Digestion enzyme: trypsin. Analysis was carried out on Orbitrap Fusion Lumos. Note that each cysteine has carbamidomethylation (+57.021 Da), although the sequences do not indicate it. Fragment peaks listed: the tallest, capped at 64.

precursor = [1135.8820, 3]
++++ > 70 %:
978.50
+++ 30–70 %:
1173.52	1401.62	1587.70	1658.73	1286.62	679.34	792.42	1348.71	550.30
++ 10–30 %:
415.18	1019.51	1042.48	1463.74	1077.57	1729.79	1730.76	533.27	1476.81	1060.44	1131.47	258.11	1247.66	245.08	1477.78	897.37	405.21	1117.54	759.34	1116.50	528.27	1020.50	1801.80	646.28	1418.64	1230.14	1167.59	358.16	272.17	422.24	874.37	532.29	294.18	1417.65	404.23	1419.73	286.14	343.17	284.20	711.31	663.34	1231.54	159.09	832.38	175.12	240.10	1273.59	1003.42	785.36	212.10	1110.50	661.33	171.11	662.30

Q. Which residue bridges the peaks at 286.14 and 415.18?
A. For a gap of 129.04, the match is glutamate (E), with residue mass 129.04.

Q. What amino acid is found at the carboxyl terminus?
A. Lysine (K).

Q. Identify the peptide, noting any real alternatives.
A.
  GIDEIYVDHMLDGEAAAEGATLGVWLEQQFK: 99%

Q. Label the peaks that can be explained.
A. Imm-W 159.09; b2 171.11; int. EQ-H2O 240.10; int. DE 245.08; int. EQ 258.11; b3 286.14; y2 294.18; int. IDE 358.16; y3-H2O 404.23; y3-NH3 405.21; b4 415.18; y3 422.24; b5 528.27; y4-NH3 533.27; y4 550.30; y5-H2O 661.33; y5 679.34; b14-H2O^2 785.36; y6 792.42; y7 978.50; b9 1042.48; y8 1077.57; b10 1173.52; y10 1247.66; b11 1286.62; y11 1348.71; b12 1401.62; b14 1587.70; b15 1658.73; b16 1729.79

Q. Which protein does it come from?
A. Cytosol aminopeptidase (g.14109, A0A1B6FE83, Cuerna arida), residues 143 to 173.

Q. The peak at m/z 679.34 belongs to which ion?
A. m/z 679.34 is due to y5, that is, the last 5 residues (EQQFK), charge 1+.

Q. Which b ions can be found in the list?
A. b2, b3, b4, b5, b9, b10, b11, b12, b14, b15 and b16.